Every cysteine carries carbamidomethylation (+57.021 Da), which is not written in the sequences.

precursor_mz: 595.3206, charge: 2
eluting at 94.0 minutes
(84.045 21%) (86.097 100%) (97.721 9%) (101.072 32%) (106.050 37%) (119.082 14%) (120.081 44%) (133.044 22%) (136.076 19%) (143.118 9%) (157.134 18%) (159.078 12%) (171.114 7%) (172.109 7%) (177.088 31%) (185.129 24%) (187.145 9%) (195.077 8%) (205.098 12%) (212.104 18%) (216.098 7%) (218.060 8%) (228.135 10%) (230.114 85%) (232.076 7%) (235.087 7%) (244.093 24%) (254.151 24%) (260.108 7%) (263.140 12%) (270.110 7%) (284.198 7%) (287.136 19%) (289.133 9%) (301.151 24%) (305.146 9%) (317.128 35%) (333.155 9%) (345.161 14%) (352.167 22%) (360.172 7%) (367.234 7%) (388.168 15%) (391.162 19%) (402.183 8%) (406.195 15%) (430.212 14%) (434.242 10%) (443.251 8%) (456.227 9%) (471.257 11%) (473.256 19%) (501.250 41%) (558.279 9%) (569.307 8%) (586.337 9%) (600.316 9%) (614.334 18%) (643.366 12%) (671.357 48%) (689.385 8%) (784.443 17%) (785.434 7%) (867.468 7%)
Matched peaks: 106.050 y(1) +S; 177.088 y(2) +A; 305.146 y(3) +Q; 406.195 y(4) +T; 689.385 y(7) +IGI; 185.129 b(2) +LA; 345.161 b(3) +C; 402.183 b(4) +G; 501.250 b(5) +V; 614.334 b(6) +I; 671.357 b(7) +G; 784.443 b(8) +I; 159.078 y(2)-18; 287.136 y(3)-18; 157.134 a(2); 473.256 a(5); 586.337 a(6); 643.366 a(7); 284.198 internal IGI; 301.151 internal TQA; 317.128 internal CGV; 388.168 internal ACGV; 430.212 internal CGVI; 84.045 imm. Q-17; 86.097 imm. L/I; 101.072 imm. Q; 133.044 imm. C(cam)
Ranked matches: {"LACGVIGITQAS": "99%"}
Precursor mass error: +7.9 ppm | Explained intensity: 55% | Bond coverage: 10 of 11 | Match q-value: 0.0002 | From protein: Superoxide dismutase [Cu-Zn] (NEMVEDRAFT_v1g165732, A7S2P2) | Position in protein: 145-156 | Species: Nematostella vectensis | Precursor neutral mass: 1188.627 Da | Order not fixed by the main ion series: L1-A2

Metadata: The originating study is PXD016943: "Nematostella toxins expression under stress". Origin (species): Nematostella vectensis. The sample: material: whole polyps (3 females pooled); strain: North Carolina population; treatment: control (20 °C, normal conditions). Digestion protease: trypsin. The fragmentation method was HCD, and the measurements were made on Q Exactive.